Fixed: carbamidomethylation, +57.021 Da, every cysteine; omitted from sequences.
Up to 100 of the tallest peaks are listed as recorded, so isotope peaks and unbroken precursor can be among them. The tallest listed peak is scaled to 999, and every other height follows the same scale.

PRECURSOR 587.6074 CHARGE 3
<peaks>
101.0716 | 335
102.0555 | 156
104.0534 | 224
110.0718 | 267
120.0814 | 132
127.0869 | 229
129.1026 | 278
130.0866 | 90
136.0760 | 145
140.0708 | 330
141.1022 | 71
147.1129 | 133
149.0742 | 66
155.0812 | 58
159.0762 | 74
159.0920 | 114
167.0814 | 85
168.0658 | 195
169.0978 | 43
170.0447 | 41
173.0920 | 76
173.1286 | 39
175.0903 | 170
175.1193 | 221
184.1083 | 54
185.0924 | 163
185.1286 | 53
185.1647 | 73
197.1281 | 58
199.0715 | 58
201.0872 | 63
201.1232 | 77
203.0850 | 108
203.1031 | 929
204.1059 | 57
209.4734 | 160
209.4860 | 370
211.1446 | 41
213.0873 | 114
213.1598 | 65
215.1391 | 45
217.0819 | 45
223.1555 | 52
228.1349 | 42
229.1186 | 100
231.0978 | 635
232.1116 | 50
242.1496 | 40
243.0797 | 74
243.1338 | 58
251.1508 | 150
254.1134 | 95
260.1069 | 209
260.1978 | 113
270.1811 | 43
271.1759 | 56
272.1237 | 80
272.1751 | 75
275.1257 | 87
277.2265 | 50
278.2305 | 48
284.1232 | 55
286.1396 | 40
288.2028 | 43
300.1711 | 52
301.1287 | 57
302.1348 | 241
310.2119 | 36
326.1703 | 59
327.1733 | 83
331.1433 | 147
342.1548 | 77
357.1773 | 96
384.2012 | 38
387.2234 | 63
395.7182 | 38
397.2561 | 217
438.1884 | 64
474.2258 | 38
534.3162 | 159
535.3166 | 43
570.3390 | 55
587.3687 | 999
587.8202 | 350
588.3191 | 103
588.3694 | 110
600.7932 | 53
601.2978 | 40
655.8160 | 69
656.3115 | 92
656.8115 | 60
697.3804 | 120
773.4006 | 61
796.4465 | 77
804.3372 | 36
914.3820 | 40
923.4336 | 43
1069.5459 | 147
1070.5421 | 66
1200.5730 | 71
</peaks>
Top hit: TEAMQMGSEVYHHLK
Confidence: almost certain
PTMs: none | Monoisotopic mass: 1759.8022 Da | Mass error: -1.0 ppm | Bond coverage: 10 of 14 | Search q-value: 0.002 | Specificity: one end was not made by the enzyme | Order not fixed by the main ion series: T1-E2, M4-Q5, G7-E9
What each peak is: 101.0716 is imm Q; 102.0555 is imm E; 104.0534 is imm M; 110.0718 is imm H; 129.1026 is y1-H2O; 130.0866 is y1-NH3; 136.0760 is imm Y; 147.1129 is y1; 203.1031 is a2; 204.1059 is a2+i; 213.0873 is b2-H2O; 231.0978 is b2; 260.1978 is y2; 284.1232 is b3-H2O; 302.1348 is b3; 331.1433 is int. AMQ; 397.2561 is y3; 438.1884 is int. YHH; 534.3162 is y4; 535.3166 is y4+i; 600.7932 is y10²⁺; 601.2978 is y10²⁺+i; 655.8160 is y11-H2O²⁺; 656.3115 is y11-NH3²⁺; 656.8115 is y11-NH3²⁺+i; 697.3804 is y5; 796.4465 is y6; 1069.5459 is y9; 1070.5421 is y9+i; 1200.5730 is y10

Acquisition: The biological source of the sample is Macrostomum lignano. Proteins were proteolysed with trypsin. Instrument: Q Exactive; fragmentation: HCD.